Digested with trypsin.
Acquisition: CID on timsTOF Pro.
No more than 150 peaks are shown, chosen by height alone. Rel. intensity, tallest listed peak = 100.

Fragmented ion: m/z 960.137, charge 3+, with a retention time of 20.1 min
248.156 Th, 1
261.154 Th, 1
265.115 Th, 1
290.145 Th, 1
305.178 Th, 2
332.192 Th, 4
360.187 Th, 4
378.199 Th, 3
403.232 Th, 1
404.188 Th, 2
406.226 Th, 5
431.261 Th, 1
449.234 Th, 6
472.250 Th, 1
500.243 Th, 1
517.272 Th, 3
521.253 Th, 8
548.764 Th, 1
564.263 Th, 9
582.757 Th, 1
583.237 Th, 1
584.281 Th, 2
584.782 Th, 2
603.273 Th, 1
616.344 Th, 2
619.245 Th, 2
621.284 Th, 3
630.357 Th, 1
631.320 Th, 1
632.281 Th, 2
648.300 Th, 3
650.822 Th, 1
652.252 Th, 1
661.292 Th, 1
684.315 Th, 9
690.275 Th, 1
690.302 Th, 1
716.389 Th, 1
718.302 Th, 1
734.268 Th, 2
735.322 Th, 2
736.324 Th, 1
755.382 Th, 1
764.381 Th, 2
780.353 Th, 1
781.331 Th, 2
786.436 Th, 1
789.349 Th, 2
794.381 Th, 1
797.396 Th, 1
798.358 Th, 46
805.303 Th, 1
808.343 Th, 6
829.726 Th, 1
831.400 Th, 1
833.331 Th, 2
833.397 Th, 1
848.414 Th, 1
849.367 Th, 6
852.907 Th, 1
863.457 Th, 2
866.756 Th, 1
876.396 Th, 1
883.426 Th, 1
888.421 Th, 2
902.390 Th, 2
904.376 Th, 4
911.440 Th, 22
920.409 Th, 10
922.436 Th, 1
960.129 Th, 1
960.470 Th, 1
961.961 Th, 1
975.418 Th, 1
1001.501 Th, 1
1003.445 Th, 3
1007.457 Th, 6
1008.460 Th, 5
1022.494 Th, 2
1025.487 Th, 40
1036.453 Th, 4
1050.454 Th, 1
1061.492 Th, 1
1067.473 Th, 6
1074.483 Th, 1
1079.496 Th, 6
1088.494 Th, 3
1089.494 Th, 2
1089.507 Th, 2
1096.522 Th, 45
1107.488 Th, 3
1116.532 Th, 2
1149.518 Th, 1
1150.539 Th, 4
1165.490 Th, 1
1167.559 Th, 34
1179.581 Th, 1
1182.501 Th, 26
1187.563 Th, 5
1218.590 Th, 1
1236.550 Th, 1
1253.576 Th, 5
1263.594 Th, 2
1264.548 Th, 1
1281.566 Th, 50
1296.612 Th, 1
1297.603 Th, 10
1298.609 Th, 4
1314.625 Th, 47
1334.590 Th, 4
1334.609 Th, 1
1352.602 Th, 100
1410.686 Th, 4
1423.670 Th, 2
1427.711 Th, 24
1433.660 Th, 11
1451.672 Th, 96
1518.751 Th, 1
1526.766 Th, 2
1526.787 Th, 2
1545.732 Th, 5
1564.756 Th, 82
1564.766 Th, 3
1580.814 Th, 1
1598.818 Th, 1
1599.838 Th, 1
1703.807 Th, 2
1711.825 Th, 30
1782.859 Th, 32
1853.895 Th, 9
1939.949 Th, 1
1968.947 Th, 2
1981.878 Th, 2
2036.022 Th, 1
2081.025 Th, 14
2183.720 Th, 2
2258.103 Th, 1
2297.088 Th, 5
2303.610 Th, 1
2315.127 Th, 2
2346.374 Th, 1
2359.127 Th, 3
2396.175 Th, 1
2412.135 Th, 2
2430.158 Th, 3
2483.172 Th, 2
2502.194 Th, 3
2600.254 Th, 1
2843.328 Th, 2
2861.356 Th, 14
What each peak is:
* 248.156 = y2 +TK
* 305.178 = y3 +G
* 406.226 = y4 +T
* 521.253 = y5 +D
* 684.315 = y6 +Y
* 798.358 = y7 +N
* 911.440 = y8 +I
* 1025.487 = y9 +N
* 1096.522 = y10 +A
* 548.764 = y10(2+)
* 1167.559 = y11 +A
* 584.281 = y11(2+)
* 1314.625 = y12 +F
* 1427.711 = y13 +I
* 1526.787 = y14 +V
* 2258.103 = y22
* 2315.127 = y23 +G
* 2430.158 = y24 +D
* 265.115 = b2 +YT
* 378.199 = b3 +L
* 449.234 = b4 +A
* 564.263 = b5 +D
* 621.284 = b6 +G
* 735.322 = b8 +GG
* 849.367 = b9 +N
* 920.409 = b10 +A
* 1067.473 = b11 +F
* 1182.501 = b12 +D
* 1281.566 = b13 +V
* 1352.602 = b14 +A
* 1451.672 = b15 +V
* 1564.766 = b16 +I
* 1711.825 = b17 +F
* 1782.859 = b18 +A
* 1853.895 = b19 +A
* 2081.025 = b21 +NI
* 780.353 = y7-18
* 781.331 = y7-17
* 1079.496 = y10-17
* 1150.539 = y11-17
* 1296.612 = y12-18
* 1297.603 = y12-17
* 1410.686 = y13-17
* 755.382 = y14-17(2+)
* 2297.088 = y23-18
* 2412.135 = y24-18
* 2483.172 = y25-18
* 360.187 = b3-18
* 603.273 = b6-18
* 902.390 = b10-18
* 1050.454 = b11-17
* 1264.548 = b13-17
* 1334.590 = b14-18
* 1433.660 = b15-18
* 1253.576 = a13
* 1423.670 = a15
* 960.129 = precursor(3+)
* 403.232 = IFAA internal
* 404.188 = FAAN internal
* 431.261 = AVIF internal
* 584.782 = y11(2+) M+1
* 736.324 = b8 M+1
* 960.470 = precursor(3+) M+1
* 1298.609 = y12-17 M+1
Likeliest peptide: YTLADGGGNAFDVAVIFAANINYDTGTK - 0.99
Modified residues: none
Calculated monoisotopic mass: 2877.3821 Da
Share of listed intensity explained: 76%
Order taken from the database: Y1-T2, T27-K28